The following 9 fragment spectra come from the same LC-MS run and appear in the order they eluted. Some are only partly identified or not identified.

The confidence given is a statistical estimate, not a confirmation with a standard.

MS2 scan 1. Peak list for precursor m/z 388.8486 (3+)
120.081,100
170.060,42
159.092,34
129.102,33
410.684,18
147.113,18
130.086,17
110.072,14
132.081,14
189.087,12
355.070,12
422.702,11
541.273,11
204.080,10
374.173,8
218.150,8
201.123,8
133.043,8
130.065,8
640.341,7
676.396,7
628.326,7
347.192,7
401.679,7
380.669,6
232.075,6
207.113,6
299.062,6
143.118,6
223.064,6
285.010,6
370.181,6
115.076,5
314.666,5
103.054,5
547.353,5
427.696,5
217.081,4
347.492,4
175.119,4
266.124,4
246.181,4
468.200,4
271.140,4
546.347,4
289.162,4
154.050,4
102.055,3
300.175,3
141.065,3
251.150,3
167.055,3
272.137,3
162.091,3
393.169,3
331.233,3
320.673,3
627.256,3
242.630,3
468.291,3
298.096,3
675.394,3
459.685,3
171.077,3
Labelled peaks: 175.119: y1; 272.137: y2-17; 289.162: y2; 401.679: y7-18(2+); 410.684: y7(2+); 459.685: y8-17(2+); 468.200: y8(2+)
Peptide call: TKDPAIPDNR plus a calcium ion in place of two protons (+37.947 Da), site not determined (outside chance, 35%)

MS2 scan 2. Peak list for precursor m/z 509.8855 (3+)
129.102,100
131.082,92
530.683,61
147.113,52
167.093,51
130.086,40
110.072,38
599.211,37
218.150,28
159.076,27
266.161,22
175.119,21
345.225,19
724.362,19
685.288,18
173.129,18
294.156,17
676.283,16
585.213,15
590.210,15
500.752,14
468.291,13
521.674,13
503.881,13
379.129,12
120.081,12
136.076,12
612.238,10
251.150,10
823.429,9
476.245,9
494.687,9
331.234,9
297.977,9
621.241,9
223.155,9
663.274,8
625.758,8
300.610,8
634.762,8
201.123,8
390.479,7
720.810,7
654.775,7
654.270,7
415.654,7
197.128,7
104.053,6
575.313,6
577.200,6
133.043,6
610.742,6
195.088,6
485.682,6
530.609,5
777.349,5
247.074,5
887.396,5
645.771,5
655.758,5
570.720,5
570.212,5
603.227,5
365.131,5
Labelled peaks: 110.072: imm(H); 129.102: y1-18; 130.086: y1-17; 131.082: a2; 133.043: imm(C(cam)); 147.113: y1; 159.076: b2; 201.123: y2-17; 218.150: y2; 223.155: int HI-28; 251.150: int HI; 331.234: y3; 468.291: y4; 503.881: parent-18(3+); 590.210: b11-18(2+); 599.211: b11(2+); 625.758: y11-18(2+); 634.762: y11(2+); 655.758: b12(2+); 676.283: y12-18(2+); 685.288: y12(2+); 720.810: y13(2+)
Peptide call: SATC[Carbamidomethyl]GLETSDHIAK and a calcium ion in place of two protons (+37.947 Da), position not fixed by the fragments (probable, 90%)

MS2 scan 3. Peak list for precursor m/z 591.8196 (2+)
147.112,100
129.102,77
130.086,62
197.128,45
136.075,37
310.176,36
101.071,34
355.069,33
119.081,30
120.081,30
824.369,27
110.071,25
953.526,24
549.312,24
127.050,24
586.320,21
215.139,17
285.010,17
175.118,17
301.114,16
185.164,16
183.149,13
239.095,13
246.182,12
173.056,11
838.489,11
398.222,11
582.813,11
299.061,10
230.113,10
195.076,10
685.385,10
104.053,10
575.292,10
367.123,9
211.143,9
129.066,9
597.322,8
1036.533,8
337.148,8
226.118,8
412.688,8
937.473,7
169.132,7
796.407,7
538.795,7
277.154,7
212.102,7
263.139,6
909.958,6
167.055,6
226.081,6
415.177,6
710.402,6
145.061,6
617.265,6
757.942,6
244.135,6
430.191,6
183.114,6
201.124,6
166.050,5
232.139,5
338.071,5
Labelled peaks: 101.071: imm(Q); 129.102: y1-18; 130.086: y1-17; 147.112: y1; 212.102: b2-18; 230.113: b2; 246.182: y2; 412.688: b7(2+); 582.813: parent-18(2+); 586.320: b5; 597.322: y5; 710.402: y6; 824.369: b7; 838.489: y7; 937.473: b8; 953.526: y8; 1036.533: b9
Peptide call: TQDKITDIVK with a sodium ion in place of a proton (+21.982 Da) (unlocalised) (probable, 90%)

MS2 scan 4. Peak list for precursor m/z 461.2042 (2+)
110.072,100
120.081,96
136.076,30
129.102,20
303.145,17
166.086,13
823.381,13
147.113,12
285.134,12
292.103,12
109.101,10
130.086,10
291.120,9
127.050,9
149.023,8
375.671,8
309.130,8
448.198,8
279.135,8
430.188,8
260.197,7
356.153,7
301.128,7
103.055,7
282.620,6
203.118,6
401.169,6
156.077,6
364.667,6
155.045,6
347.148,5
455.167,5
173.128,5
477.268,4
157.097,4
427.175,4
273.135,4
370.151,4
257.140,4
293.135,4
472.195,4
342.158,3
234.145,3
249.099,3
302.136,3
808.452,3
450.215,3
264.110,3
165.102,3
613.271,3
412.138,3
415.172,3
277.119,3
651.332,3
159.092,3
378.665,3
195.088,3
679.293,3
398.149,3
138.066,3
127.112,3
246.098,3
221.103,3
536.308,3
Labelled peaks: 110.072: imm(H); 120.081: imm(F); 136.076: imm(Y); 155.045: b2-17; 166.086: y1; 285.134: y2-18; 291.120: b3-18; 292.103: b3-17; 301.128: b5-18(2+); 303.145: y2; 309.130: b3; 370.151: b6-17(2+); 375.671: y5(2+); 378.665: b6(2+); 415.172: int NHY; 448.198: int HYF; 450.215: y3; 455.167: b4-17; 472.195: b4; 613.271: y4
Peptide call: GNHYFHF (secure, 98%)
Explained intensity: 60%
Termini: one end was not made by the enzyme

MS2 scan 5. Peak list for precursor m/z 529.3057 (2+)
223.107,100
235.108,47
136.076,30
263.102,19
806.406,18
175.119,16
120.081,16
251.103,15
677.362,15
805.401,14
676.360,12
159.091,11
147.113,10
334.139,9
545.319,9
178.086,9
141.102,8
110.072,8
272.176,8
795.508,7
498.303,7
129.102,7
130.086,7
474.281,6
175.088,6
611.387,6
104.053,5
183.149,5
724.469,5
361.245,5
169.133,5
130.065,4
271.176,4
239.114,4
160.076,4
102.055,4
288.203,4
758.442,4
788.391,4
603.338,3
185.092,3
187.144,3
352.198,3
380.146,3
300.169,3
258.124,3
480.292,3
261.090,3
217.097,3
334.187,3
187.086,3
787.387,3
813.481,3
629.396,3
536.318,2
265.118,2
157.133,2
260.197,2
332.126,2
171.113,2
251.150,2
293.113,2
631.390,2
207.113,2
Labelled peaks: 110.072: imm(H); 120.081: imm(F); 129.102: y1-18; 130.086: y1-17; 147.113: y1; 235.108: a2; 260.197: y2; 263.102: b2; 334.139: b3; 334.187: int IHT-18; 352.198: int IHT; 361.245: y3; 480.292: y4-18; 498.303: y4; 611.387: y5; 724.469: y6; 795.508: y7
Peptide call: DFALIHTIK (secure, 99%)
Explained intensity: 30%
Termini: one end was not made by the enzyme

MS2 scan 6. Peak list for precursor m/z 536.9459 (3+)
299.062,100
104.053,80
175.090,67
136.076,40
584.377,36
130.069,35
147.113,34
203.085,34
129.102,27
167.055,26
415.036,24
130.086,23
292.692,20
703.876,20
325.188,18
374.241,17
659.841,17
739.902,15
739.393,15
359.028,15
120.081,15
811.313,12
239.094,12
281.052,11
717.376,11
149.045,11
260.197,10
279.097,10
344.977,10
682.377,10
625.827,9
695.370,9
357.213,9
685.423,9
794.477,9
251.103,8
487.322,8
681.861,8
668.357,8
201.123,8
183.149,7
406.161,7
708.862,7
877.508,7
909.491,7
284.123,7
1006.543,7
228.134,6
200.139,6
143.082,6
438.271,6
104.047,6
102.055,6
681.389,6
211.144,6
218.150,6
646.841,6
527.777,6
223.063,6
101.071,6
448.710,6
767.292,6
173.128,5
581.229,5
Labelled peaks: 102.055: imm(E); 104.053: imm(M); 129.102: y1-18; 130.086: y1-17; 143.082: int AA; 147.113: y1; 175.090: a2; 183.149: int PL-28; 200.139: int LN-28; 203.085: b2; 211.144: int PL; 228.134: int LN; 260.197: y2; 292.692: y5(2+); 325.188: int PLN; 357.213: y3-17; 374.241: y3; 438.271: int PLNL; 487.322: y4; 584.377: y5; 659.841: y12-17(2+); 668.357: y12(2+); 685.423: y6; 695.370: y13-17(2+); 703.876: y13(2+); 739.393: y14(2+); 739.902: y14(2+) 13C; 811.313: b8; 1006.543: y9
Peptide call: MAATEVEGITPLNLK plus a sodium ion in place of a proton (+21.982 Da), site not determined (probable, 90%)

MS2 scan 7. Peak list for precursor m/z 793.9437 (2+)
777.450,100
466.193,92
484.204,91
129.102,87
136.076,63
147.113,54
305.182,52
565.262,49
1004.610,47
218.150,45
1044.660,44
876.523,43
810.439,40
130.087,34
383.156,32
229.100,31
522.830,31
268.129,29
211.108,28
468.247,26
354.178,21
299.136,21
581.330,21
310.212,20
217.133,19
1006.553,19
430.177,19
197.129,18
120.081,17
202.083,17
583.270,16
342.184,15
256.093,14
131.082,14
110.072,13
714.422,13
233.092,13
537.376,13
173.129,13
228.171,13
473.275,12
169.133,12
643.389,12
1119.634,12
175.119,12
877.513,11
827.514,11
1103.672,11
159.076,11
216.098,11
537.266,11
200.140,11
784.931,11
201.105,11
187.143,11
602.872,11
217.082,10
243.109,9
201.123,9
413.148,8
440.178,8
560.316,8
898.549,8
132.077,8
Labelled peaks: 129.102: y1-18; 130.087: y1-17; 131.082: int SA-28; 136.076: imm(Y); 147.113: y1; 159.076: int SA; 169.133: int VP-28; 197.129: int VP; 200.140: y2-18; 201.123: y2-17; 211.108: b2; 217.082: int DT; 218.150: y2; 228.171: int VK; 268.129: b3; 305.182: y3; 310.212: int PVL; 383.156: b4; 466.193: b5-18; 468.247: y4; 473.275: int PVLY; 484.204: b5; 560.316: b11(2+); 565.262: b6-18; 581.330: y5; 583.270: b6; 602.872: y11(2+); 777.450: y7; 784.931: parent-18(2+); 810.439: b8; 876.523: y8; 1004.610: y9; 1006.553: b10; 1103.672: y10; 1119.634: b11
Peptide call: LN[Ammonia-loss]GDTVKVPVLYSAK (favoured, 75%)

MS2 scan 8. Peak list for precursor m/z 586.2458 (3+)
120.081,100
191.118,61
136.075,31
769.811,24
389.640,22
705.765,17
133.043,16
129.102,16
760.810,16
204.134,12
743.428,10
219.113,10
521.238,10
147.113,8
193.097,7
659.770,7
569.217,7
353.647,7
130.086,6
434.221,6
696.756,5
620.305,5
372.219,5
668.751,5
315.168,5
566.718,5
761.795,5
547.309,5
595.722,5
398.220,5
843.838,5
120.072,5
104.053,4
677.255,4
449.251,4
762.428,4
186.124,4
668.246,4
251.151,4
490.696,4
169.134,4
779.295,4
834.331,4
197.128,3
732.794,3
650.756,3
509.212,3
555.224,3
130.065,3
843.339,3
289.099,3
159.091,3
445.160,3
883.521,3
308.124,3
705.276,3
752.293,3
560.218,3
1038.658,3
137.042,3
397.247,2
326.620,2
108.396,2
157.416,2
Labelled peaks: 104.053: imm(M); 120.081: imm(F); 129.102: y1-18; 130.086: y1-17; 136.075: imm(Y); 147.113: y1; 186.124: y2-18; 191.118: a2; 204.134: y2; 219.113: b2; 308.124: int GYS; 315.168: y3-18; 521.238: y5; 566.718: y10(2+); 620.305: y6; 659.770: y12(2+); 732.794: y13-17(2+); 760.810: y14-18(2+); 769.811: y14(2+); 843.339: y15(2+); 843.838: y15(2+) 13C
Peptide call: AFGYSVDMVEVGMEGK plus a calcium ion in place of two protons (+37.947 Da), site not determined (probable, 90%)

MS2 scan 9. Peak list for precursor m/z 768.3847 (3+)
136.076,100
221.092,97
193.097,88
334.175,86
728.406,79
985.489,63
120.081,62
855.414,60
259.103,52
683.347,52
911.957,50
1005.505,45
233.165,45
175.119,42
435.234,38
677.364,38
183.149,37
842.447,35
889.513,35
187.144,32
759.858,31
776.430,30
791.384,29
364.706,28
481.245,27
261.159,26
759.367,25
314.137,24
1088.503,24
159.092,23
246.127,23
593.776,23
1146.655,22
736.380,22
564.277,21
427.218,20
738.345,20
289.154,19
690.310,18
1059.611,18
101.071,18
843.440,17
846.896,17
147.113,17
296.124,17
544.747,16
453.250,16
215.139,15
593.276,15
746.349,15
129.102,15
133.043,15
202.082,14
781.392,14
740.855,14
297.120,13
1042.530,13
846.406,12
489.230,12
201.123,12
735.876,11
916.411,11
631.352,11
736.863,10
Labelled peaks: 101.071: imm(Q); 120.081: imm(F); 136.076: imm(Y); 175.119: y1; 193.097: a2; 221.092: b2; 233.165: int IF-28; 261.159: int IF; 334.175: b3; 364.706: y6(2+); 453.250: a4; 481.245: b4; 631.352: y5; 728.406: y6; 740.855: y12(2+); 791.384: y13(2+); 842.447: y7; 846.406: y14-18(2+); 846.896: y14-17(2+); 855.414: y14(2+); 911.957: y15(2+); 985.489: y16(2+); 1005.505: y8; 1088.503: b9
Peptide call: GYIFIQTDQPIYNPTQQVR, carrying a sodium ion in place of a proton (+21.982 Da) at an undetermined site (probable, 90%)

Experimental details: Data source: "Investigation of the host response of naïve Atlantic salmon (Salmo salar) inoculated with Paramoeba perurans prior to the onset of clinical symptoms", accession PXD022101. The sample was taken from Salmo salar. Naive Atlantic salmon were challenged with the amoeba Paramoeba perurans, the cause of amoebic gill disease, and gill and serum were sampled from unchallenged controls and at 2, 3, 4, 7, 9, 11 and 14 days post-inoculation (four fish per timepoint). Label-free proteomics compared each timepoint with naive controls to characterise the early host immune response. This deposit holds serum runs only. Sample conditions: material: blood serum. Cleaved with trypsin. The instrument was Q Exactive, and the fragmentation method was HCD.